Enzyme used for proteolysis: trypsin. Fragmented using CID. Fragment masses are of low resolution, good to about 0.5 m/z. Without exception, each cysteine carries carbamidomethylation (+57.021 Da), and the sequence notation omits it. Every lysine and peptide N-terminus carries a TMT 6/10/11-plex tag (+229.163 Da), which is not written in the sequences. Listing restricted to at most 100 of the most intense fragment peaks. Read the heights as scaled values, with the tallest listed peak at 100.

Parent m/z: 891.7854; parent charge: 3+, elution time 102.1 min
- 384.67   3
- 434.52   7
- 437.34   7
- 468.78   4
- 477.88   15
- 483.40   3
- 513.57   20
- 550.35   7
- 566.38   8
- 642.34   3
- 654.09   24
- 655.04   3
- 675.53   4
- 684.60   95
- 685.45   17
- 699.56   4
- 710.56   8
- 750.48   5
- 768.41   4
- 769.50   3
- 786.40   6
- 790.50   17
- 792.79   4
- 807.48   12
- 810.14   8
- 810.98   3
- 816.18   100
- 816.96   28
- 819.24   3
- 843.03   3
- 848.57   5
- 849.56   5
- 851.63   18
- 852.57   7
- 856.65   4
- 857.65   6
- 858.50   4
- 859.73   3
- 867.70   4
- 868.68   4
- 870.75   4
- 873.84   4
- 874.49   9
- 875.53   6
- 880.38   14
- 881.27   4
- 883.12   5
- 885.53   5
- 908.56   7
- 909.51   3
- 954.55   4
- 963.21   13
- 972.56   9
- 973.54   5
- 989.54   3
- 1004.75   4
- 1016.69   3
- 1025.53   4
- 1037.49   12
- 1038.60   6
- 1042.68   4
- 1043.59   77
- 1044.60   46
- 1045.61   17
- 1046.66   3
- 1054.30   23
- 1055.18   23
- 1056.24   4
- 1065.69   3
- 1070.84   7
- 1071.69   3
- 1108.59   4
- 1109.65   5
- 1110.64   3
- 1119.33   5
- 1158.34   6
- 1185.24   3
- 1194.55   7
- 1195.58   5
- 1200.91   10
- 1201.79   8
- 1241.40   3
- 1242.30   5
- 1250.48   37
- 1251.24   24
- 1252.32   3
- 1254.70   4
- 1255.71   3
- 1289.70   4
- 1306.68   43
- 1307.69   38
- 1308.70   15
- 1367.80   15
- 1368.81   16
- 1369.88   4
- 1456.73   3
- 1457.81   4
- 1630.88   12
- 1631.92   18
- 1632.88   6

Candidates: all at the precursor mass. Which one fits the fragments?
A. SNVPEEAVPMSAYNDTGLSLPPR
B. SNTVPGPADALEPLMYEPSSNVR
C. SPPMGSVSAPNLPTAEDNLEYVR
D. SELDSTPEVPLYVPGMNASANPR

Option: C; peptide: SPPMGSVSAPNLPTAEDNLEYVR.

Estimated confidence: 99%
Annotated peaks: y3 at 437.34, y4 at 566.38, y7 at 908.56, y8 at 1037.49, y9 at 1108.59, y11 at 1306.68, y11^2 at 654.09, y12^2 at 710.56, y14 at 1630.88, y14^2 at 816.18, y15^2 at 851.63, y19^2 at 1016.69, b4 at 642.34, b5 at 699.56, b6 at 786.40, b7 at 885.53, b8 at 972.56, b9 at 1043.59, b11 at 1254.70, b12 at 1367.80, b12^2 at 684.60, b21^2 at 1200.91, b22^2 at 1250.48, b6-H2O at 768.41, b8-H2O at 954.55, b9-H2O at 1025.53, b15-H2O^2 at 810.14, b16-H2O^2 at 874.49, a3 at 483.40, y7 isotope at 909.51, b8 isotope at 973.54, y8 isotope at 1038.60, b9 isotope at 1044.60, b11 isotope at 1255.71, y11 isotope at 1307.69